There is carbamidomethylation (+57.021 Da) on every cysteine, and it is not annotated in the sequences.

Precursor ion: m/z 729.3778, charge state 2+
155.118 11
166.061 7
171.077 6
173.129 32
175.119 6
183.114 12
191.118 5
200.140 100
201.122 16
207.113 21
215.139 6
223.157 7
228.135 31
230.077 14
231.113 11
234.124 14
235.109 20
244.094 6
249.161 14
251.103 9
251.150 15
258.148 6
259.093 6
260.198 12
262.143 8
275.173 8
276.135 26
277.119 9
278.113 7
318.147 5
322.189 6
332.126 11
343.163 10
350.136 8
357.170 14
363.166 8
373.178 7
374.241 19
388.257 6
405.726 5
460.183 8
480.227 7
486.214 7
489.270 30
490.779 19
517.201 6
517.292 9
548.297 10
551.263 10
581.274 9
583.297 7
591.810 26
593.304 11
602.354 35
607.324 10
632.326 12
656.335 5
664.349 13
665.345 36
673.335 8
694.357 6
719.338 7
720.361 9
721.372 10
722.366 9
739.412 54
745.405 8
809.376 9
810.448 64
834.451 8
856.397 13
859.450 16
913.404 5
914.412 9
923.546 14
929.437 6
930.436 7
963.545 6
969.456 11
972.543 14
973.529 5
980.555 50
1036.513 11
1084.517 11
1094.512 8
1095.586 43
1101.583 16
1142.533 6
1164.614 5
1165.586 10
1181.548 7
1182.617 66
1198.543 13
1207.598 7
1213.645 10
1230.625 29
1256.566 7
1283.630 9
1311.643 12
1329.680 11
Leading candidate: NIEELNLDEIQK
Confidence in the match: near certain, 99%
Chemical formula: C62H104N16O24 | Monoisotopic mass: 1456.7409 Da | Error: +0.1 ppm | Share of listed intensity explained: 21% | Order not shown by the fragments: N1-I2
What each peak is: [(200.140, "a2"), (228.135, "b2"), (1230.625, "y10"), (859.450, "y7"), (1101.583, "y9"), (972.543, "y8"), (632.326, "y5"), (1311.643, "b11"), (343.163, "internal NLD"), (1165.586, "b10-H2O"), (517.292, "y4"), (720.361, "p-H2O^2"), (745.405, "y6"), (275.173, "y2"), (486.214, "b4"), (388.257, "y3"), (258.148, "y2-NH3")]

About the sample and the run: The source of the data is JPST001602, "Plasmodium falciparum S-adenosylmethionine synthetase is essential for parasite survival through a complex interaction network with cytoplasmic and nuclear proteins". Sample details: organism: Plasmodium falciparum; strain: NF54; extract: streptavidin pull-down of biotinylated proteins; method: nanoLC-MS/MS Orbitrap Exploris 480 DDA positive mode. Enzyme: trypsin. MS/MS fragmentation: HCD.